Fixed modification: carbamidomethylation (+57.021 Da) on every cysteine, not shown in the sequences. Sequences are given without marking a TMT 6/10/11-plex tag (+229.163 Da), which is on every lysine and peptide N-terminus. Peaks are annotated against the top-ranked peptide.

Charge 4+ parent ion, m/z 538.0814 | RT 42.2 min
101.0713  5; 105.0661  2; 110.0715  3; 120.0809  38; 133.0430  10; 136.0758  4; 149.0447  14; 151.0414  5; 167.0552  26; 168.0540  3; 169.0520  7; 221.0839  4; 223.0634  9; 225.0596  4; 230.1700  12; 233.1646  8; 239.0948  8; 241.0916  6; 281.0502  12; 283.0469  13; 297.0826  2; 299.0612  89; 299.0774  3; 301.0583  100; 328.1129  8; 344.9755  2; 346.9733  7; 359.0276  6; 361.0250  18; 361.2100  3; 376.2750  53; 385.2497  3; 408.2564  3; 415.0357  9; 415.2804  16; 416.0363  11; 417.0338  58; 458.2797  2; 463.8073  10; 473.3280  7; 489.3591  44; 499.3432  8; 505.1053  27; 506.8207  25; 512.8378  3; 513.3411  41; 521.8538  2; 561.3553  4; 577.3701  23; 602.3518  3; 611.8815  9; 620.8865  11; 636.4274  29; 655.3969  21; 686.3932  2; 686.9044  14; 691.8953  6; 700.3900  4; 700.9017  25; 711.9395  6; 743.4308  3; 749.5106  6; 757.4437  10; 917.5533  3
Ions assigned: {"376.2750": "y1 +K", "489.3591": "y2 +I", "636.4274": "y3 +F", "749.5106": "y4 +L", "415.2804": "b3^2 +IKE", "463.8073": "b4^2 +P", "513.3411": "b5^2 +V", "577.3701": "b6^2 +Q", "620.8865": "b7^2 +S", "700.9017": "b8^2 +C", "757.4437": "b9^2 +L", "611.8815": "b7-H2O^2", "691.8953": "b8-H2O^2", "101.0713": "Q immonium", "120.0809": "F immonium", "133.0430": "C(cam) immonium", "230.1700": "tag ion"}
Sequences that fit:
* IKEPVQSCLFIK (0.99)
Mods: only the fixed ones; Elemental formula: C91[13C]12H172N19[15N]3O24S; Theoretical neutral mass: 2148.2949 Da; Error: +0.7 ppm; Explained intensity: 37%; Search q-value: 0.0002; From protein: SufD family Fe-S cluster assembly protein (DQK91_11755, A0A6P1ZIQ2); Protein positions: 121-132; Organism: Oceanidesulfovibrio marinus; Residues whose order the peaks leave open: I1-E3

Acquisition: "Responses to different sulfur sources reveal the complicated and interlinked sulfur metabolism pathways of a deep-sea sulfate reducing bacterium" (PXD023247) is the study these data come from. The sample under study is from Oceanidesulfovibrio marinus. The protein sample was treated with trypsin for digestion. Spectra from Q Exactive Plus, fragmentation method HCD.